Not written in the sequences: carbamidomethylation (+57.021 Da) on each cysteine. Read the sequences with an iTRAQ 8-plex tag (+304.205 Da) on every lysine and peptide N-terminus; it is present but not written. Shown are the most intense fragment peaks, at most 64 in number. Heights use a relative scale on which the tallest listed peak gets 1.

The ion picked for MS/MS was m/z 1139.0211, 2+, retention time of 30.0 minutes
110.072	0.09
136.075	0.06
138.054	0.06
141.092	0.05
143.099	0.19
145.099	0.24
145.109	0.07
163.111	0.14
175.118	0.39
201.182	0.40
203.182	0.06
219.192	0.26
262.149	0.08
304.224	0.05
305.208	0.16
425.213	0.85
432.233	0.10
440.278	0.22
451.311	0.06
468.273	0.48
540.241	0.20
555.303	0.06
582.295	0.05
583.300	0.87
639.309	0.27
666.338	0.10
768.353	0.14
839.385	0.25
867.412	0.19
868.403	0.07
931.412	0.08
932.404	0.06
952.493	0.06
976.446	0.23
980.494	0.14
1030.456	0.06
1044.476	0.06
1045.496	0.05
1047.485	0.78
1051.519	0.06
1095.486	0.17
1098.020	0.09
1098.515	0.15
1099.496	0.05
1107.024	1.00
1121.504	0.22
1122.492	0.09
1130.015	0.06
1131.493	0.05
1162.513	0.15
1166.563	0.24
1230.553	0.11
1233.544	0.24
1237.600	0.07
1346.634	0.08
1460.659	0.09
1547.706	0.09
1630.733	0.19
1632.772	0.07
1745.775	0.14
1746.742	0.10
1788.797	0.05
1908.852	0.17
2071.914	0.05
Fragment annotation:
* 175.118 = y1+
* 262.149 = y2+
* 425.213 = y3+
* 540.241 = y4+
* 639.309 = y5+
* 768.353 = y6+
* 839.385 = y7+
* 976.446 = y8+
* 1047.485 = y9+
* 1162.513 = y10+
* 1233.544 = y11+
* 1346.634 = y12+
* 1460.659 = y13+
* 1547.706 = y14+
* 468.273 = b1+
* 583.300 = b2+
* 931.412 = b5+
* 1230.553 = b8+
* 1030.456 = y9-NH3+
* 1630.733 = y15-CH4SO+
* 1745.775 = y16-CH4SO+
* 666.338 = b3-CH4SO+
* 867.412 = b5-CH4SO+
* 980.494 = b6-CH4SO+
* 1098.515 = b7-NH3+
* 1166.563 = b8-CH4SO+
* 1237.600 = b9-CH4SO+
* 440.278 = a1+
* 555.303 = a2+
* 1107.024 = precursor-CH4SO++
* 1130.015 = precursor-H2O++
* 110.072 = immonium H
* 136.075 = immonium Y
Assignment: YDM[+15.9949]SNIADAHAEVDYSR 99%
Modified residues: oxidation on M3
Theoretical neutral mass: 2276.0322 Da
Matched intensity: 71%
Bond coverage: 16 of 16
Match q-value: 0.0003
From protein: Beta-1,3-glucan binding protein (C7M84_011250, A0A423T1V1)
Species: Penaeus vannamei
Residues the ladder does not order: none

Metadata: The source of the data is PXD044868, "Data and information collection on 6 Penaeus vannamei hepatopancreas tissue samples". The sample analysed here came from Penaeus vannamei. Sample conditions: material: hepatopancreas; treatment: white spot syndrome virus infection; time: 12 h post infection. The protease used was trypsin. MS instrument: Q Exactive HF.